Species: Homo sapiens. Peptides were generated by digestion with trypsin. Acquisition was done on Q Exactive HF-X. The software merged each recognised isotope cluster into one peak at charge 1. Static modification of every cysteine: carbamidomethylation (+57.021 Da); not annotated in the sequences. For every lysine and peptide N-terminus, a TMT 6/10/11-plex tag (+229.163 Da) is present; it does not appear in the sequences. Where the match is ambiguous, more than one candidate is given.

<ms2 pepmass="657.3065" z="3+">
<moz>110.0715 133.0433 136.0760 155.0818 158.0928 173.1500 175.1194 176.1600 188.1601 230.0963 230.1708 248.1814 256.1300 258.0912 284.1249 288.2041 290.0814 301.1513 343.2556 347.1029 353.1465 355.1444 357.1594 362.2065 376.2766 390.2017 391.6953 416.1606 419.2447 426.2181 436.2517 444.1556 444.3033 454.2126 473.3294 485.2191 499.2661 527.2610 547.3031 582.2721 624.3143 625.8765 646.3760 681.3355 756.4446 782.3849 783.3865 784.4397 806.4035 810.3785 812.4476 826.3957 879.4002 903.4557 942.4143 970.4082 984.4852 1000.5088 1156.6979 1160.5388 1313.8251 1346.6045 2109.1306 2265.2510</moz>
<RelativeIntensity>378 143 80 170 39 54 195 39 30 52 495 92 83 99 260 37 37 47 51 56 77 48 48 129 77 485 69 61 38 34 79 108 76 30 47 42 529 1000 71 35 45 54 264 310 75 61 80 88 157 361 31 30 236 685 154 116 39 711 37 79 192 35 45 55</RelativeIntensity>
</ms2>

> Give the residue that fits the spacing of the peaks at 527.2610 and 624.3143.
They sit 97.0533 apart, and that matches proline (P) (residue mass 97.0528).

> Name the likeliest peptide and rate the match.
CHPGECPPCVQMLR (secure, 99%)

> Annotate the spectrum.
y1: 175.1194
y2: 288.2041
y3: 419.2447
y4: 547.3031
y5: 646.3760
y6: 806.4035
y7: 903.4557
y8: 1000.5088
y9: 1160.5388
y11: 1346.6045
b1: 390.2017
b2: 527.2610
b3: 624.3143
b4: 681.3355
b5: 810.3785
b6: 970.4082
y1-17: 158.0928
a1: 362.2065
a2: 499.2661
a5: 782.3849
a6: 942.4143
internal PG: 155.0818
internal CP-28: 230.0963
internal CP: 258.0912
internal PGE: 284.1249
internal EC: 290.0814
internal GEC: 347.1029
internal CPP: 355.1444
internal PCV: 357.1594
internal PGEC: 444.1556
internal PPCV: 454.2126
internal PCVQ: 485.2191
internal PPCVQ: 582.2721
imm H: 110.0715
imm C(cam): 133.0433
intact tag: 230.1708

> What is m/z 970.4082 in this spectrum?
At m/z 970.4082: b6, corresponding to the first 6 residues (CHPGEC), charge 1+.

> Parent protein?
NF-X1-type zinc finger protein NFXL1 (NFXL1, Q6ZNB6), residues 721 to 734.

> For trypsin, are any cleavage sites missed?
It has none.

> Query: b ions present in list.
b1, b2, b3, b4, b5 and b6.